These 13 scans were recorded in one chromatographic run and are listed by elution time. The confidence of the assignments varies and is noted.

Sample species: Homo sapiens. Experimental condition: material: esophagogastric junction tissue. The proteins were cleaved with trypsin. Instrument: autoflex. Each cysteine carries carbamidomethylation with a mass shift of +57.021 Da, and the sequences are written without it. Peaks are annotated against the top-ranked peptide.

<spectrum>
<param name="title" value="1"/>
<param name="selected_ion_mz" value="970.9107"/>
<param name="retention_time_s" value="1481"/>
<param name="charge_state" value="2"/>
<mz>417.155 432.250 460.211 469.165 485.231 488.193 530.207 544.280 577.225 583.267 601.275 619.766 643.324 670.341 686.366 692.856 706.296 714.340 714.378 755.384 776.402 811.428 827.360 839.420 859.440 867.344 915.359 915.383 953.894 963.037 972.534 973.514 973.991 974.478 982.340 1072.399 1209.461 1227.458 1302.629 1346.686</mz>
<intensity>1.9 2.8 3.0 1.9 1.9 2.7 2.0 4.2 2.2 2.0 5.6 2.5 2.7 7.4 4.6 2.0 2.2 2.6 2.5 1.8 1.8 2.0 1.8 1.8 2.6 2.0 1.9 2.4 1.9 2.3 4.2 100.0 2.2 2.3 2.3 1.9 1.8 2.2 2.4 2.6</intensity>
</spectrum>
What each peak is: 432.250 (y4) | 1227.458 (y11) | 706.296 (y13²⁺ +AL) | 601.275 (b6) | 714.378 (b7 +L) | 1209.461 (y11-H2O) | 583.267 (b6-H2O)
Top hit: LTDEAALSCCSDADPSTK (prob. 60%)

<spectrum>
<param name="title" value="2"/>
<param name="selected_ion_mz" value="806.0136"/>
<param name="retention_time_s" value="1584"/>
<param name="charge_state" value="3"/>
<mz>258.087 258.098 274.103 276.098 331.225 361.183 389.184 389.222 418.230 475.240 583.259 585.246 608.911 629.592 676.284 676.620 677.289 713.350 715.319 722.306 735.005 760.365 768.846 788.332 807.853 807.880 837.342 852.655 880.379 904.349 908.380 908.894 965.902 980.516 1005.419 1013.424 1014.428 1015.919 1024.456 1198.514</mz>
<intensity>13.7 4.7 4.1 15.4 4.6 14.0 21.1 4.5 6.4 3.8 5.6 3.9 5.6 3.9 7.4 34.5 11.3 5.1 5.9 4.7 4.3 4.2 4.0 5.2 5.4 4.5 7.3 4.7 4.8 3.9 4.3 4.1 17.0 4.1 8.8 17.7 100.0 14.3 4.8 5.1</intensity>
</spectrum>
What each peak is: 722.306 (y13²⁺) | 908.380 (y17²⁺) | 965.902 (y18²⁺ +N[Deamidated]) | 1014.428 (y19²⁺ +P) | 276.098 (b3 +GSM) | 389.184 (b4 +I) | 585.246 (y5-NH3) | 1005.419 (y19-H2O²⁺) | 258.087 (b3-H2O) | 676.284 (b14-H2O²⁺) | 274.103 (internal-GES)
Top hit: GSMIPN[Deamidated]GESVHDSGAICTCTHGK (prob. 55%)

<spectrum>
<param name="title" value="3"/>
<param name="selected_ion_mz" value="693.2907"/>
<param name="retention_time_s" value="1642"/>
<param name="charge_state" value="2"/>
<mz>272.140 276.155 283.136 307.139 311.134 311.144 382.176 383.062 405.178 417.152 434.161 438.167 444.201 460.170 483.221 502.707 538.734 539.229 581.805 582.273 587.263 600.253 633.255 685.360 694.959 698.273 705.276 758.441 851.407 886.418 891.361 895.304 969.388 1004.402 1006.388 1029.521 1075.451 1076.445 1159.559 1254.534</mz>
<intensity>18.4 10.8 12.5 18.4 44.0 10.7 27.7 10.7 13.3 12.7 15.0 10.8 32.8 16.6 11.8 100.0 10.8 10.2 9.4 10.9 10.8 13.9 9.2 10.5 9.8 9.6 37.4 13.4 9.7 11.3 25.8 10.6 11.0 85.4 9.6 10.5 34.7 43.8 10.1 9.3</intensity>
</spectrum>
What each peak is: 307.139 (y2 +CK) | 444.201 (y3 +H) | 705.276 (y5 +CT) | 891.361 (y6 +W) | 1004.402 (y7 +P[Oxidation]) | 502.707 (y7²⁺) | 1075.451 (y8 +A) | 311.144 (b2 +FY) | 382.176 (b3 +A) | 698.273 (internal-P[Oxidation]WCTH) | 1076.445 (y8 13C)
Top hit: FYAP[Oxidation]WCTHCK (prob. 70%); FYAPW[Oxidation]CTHCK (prob. 5%)
Too few site-determining ions to place the modification firmly.

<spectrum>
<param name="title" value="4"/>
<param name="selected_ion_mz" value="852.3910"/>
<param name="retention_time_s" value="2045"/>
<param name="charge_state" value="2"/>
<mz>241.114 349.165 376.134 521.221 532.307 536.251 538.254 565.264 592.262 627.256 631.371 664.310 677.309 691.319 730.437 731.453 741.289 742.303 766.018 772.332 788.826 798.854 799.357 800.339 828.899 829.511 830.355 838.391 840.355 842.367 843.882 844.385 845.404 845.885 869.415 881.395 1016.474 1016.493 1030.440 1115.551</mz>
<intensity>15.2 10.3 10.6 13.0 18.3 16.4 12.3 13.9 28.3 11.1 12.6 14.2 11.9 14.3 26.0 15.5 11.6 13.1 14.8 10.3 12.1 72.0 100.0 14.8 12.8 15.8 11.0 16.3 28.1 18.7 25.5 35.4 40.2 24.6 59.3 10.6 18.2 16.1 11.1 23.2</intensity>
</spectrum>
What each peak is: 536.251 (y5) | 664.310 (y6 +Q) | 627.256 (b5) | 741.289 (b6 +N) | 840.355 (b7 +V) | 843.882 (p-NH3²⁺) | 844.385 (p-NH3²⁺ 13C)
Top hit: HCDTLNVSLQMGSNK (prob. 80%)

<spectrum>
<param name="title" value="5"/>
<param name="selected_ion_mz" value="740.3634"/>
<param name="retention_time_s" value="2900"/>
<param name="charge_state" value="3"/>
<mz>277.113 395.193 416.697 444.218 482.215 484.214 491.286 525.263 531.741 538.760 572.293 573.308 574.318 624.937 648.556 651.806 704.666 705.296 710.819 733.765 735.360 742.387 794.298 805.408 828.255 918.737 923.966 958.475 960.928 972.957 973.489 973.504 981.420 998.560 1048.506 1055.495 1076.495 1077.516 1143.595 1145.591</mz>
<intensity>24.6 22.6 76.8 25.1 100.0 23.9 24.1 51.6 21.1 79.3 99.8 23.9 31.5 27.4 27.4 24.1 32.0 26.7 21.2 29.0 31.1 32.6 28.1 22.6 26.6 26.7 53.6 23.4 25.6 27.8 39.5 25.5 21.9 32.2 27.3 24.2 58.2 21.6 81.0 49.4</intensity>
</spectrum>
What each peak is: 1143.595 (y10) | 572.293 (y10²⁺) | 923.966 (y16²⁺) | 973.489 (y17²⁺ +V) | 416.697 (b7²⁺) | 482.215 (b8²⁺ +M) | 1076.495 (b9 +I) | 538.760 (b9²⁺) | 651.806 (b11²⁺ +PE) | 525.263 (internal-PENAL)
Top hit: CIVGHQHMIPENALEEITK (prob. 90%)

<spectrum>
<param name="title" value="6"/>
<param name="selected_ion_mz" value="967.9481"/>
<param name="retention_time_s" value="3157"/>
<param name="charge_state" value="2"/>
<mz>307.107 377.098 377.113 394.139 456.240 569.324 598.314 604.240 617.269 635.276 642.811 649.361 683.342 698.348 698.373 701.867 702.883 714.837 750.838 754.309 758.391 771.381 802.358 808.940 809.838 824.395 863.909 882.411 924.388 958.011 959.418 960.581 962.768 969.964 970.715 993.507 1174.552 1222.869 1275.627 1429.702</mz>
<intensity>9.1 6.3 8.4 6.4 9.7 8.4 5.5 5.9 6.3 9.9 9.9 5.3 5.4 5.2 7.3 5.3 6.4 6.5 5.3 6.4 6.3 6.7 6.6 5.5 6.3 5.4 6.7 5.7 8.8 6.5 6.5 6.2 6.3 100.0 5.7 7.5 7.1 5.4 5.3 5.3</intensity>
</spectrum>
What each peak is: 307.107 (y2 +QC) | 394.139 (y3 +S) | 635.276 (y5 +QL) | 924.388 (y8 +SAM) | 456.240 (b5) | 569.324 (b6 +I) | 377.113 (y3-NH3) | 617.269 (y5-H2O) | 993.507 (b10-H2O) | 959.418 (p-NH3²⁺)
Top hit: ASVPTIQDQASAMQLSQC (prob. 90%)

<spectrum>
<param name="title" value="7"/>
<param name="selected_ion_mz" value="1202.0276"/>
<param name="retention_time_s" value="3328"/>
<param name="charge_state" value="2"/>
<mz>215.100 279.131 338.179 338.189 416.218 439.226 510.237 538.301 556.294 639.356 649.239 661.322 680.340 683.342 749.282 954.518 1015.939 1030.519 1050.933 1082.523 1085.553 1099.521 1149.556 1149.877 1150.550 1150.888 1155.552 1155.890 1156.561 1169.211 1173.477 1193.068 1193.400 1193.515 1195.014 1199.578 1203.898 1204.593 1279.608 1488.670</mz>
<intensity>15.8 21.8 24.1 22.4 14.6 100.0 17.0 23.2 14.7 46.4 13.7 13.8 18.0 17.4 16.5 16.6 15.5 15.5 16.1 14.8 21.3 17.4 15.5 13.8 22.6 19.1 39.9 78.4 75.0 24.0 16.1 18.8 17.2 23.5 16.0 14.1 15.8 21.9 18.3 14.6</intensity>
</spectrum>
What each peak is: 338.179 (y2 +YR) | 439.226 (y3 +T) | 538.301 (y4 +V) | 639.356 (y5 +T) | 556.294 (b5) | 1173.477 (b10-H2O) | 1193.515 (p-NH3²⁺)
Top hit: LIEAEDN[Deamidated]MNCQMSNITVTYR (prob. 15%); LIEAEDNMNCQMSN[Deamidated]ITVTYR (prob. 10%); LIEAEDNMN[Deamidated]CQMSNITVTYR (prob. 10%)
Too few site-determining ions to place the modification firmly.

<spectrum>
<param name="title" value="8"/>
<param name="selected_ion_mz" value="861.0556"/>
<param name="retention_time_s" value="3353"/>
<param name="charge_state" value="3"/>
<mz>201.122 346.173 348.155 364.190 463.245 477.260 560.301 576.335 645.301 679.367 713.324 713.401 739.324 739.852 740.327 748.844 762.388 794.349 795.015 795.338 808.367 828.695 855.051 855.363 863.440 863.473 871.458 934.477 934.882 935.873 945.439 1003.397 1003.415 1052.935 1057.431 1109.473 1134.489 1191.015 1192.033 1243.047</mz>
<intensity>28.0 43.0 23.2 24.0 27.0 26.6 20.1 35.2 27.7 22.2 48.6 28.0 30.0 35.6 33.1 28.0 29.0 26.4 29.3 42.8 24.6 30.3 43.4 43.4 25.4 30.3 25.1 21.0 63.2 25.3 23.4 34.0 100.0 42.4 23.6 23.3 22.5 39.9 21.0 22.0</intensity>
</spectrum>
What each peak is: 855.363 (y7) | 1057.431 (y9 +AM) | 934.882 (y17²⁺) | 1003.415 (y18²⁺ +H) | 1052.935 (y19²⁺ +V) | 1109.473 (y20²⁺ +L) | 1191.015 (y21²⁺ +Y) | 794.349 (y21³⁺) | 201.122 (b2 +VT) | 364.190 (b3 +Y) | 576.335 (b5 +LV) | 713.401 (b6 +H) | 713.324 (b13²⁺) | 346.173 (b3-H2O) | 855.051 (p-H2O³⁺)
Top hit: VTYLVHNFEEGGGVAMGMYNQDK and a sodium ion in place of a proton (+21.982 Da), position not fixed by the fragments (prob. 40%)

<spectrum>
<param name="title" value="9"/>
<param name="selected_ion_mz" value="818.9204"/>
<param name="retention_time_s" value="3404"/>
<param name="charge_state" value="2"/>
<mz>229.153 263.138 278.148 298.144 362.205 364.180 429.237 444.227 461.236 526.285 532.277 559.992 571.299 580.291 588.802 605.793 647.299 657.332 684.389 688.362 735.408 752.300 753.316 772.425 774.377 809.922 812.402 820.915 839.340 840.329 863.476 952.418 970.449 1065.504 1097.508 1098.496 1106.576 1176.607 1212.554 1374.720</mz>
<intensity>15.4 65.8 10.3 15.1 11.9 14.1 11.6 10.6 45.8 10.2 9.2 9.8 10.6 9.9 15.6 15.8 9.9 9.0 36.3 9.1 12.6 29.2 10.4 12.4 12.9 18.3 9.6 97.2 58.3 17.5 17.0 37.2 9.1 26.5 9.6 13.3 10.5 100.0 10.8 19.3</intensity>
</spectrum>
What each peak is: 263.138 (y2 +PF) | 364.180 (y3 +T) | 461.236 (y4 +P) | 532.277 (y5 +A) | 774.377 (y8 +QGG) | 735.408 (b7) | 863.476 (b8 +Q) | 1176.607 (b12) | 588.802 (b12²⁺) | 1374.720 (b14 +PT) | 298.144 (b3-NH3) | 580.291 (b12-NH3²⁺) | 809.922 (p-H2O²⁺)
Top hit: TNVLGHLQQGGAPTPF (prob. 90%)

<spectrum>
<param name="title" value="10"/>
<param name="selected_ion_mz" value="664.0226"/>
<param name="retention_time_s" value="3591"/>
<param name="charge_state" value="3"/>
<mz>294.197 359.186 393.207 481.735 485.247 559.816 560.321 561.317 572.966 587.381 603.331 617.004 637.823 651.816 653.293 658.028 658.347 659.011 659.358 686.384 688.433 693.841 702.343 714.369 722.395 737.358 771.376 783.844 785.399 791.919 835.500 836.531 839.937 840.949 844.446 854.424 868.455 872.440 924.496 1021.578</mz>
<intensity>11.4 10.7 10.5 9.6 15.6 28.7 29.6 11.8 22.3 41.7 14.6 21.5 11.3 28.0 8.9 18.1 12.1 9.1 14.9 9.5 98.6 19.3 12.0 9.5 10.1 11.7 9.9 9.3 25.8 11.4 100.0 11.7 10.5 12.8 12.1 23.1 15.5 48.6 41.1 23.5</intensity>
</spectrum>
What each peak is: 587.381 (y5) | 294.197 (y5²⁺) | 688.433 (y6 +T) | 835.500 (y7 +F) | 1021.578 (y8 +W) | 559.816 (y9²⁺ +P) | 603.331 (y10²⁺ +S) | 722.395 (y12²⁺ +TH) | 924.496 (y16²⁺) | 785.399 (b8) | 393.207 (b8²⁺) | 872.440 (b9 +S) | 485.247 (b10²⁺ +P) | 651.816 (b12²⁺ +WF) | 702.343 (b13²⁺ +T) | 854.424 (b9-H2O) | 658.028 (p-H2O³⁺) | 658.347 (p-NH3³⁺) | 560.321 (y9²⁺ 13C)
Top hit: AALGPHTHSPWFTSLVLR (prob. 90%)

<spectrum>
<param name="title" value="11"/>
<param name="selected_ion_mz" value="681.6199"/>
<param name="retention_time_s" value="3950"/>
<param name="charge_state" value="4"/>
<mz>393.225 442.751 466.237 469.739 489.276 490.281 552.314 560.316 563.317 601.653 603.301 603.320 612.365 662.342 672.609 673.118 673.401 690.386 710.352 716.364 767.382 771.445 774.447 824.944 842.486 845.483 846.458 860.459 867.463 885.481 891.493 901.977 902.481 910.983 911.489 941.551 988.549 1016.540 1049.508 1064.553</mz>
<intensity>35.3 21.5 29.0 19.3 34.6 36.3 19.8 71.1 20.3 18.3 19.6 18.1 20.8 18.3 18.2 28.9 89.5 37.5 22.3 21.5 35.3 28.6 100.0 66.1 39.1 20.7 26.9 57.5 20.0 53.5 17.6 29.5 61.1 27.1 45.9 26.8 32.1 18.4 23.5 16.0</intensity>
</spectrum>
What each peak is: 489.276 (y4) | 560.316 (y5 +A) | 673.401 (y6 +I) | 774.447 (y7 +T) | 393.225 (b4) | 490.281 (b5 +P) | 771.445 (b8 +PAL) | 842.486 (b9 +A) | 941.551 (b10 +V) | 690.386 (b14²⁺) | 824.944 (b17²⁺ +PDG) | 860.459 (b18²⁺ +A) | 910.983 (b19²⁺ +T) | 885.481 (y8-NH3) | 442.751 (y8-H2O²⁺) | 901.977 (b19-H2O²⁺) | 1016.540 (b21-H2O²⁺) | 902.481 (b19-H2O²⁺ 13C) | 911.489 (b19²⁺ 13C)
Top hit: AALHPPALAVLSHTPDGATQTIAWVGK via the M+1 peak (prob. 90%)

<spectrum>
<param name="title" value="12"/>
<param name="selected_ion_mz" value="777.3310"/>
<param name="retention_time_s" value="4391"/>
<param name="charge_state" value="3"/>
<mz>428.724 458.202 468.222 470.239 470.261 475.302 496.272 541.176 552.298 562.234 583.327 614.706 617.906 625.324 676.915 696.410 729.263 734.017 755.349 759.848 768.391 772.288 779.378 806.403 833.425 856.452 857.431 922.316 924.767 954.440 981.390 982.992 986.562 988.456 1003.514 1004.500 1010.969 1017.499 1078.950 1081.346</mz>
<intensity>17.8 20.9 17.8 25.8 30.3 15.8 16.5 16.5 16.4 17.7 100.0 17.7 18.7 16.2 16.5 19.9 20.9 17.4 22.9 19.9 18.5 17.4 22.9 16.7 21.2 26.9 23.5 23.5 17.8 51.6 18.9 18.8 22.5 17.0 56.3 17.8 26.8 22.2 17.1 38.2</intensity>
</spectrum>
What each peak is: 470.239 (y4) | 583.327 (y5 +L) | 696.410 (y6 +I) | 856.452 (y7 +C) | 428.724 (y7²⁺) | 1003.514 (y8 +F) | 625.324 (y10²⁺ +FV) | 988.456 (y17²⁺) | 1081.346 (b10) | 541.176 (b10²⁺) | 614.706 (b11²⁺ +F) | 981.390 (b17²⁺) | 729.263 (b13-NH3²⁺)
Top hit: CN[Ammonia-loss]PAHADGDCFVFCILTHGR (prob. 35%)

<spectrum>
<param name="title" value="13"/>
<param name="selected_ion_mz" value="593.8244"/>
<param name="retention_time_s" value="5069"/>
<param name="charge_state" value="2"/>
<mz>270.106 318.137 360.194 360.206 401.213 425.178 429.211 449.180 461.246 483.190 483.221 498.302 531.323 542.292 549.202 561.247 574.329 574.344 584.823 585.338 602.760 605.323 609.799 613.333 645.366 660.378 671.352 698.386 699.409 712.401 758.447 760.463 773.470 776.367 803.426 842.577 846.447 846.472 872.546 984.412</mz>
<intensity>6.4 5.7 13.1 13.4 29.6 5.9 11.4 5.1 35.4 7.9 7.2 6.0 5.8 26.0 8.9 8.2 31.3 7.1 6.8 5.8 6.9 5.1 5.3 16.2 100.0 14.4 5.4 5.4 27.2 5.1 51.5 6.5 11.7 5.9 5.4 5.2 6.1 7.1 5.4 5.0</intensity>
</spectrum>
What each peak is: 360.194 (y3 +QGR) | 461.246 (y4 +T) | 574.329 (y5 +L) | 645.366 (y6 +A) | 758.447 (y7 +L) | 429.211 (b4) | 542.292 (b5 +L) | 613.333 (b6 +A) | 401.213 (a4) | 585.338 (a6) | 584.823 (p-H2O²⁺)
Top hit: [Glu->pyro-Glu]-EGFLLALTQGR (prob. 70%)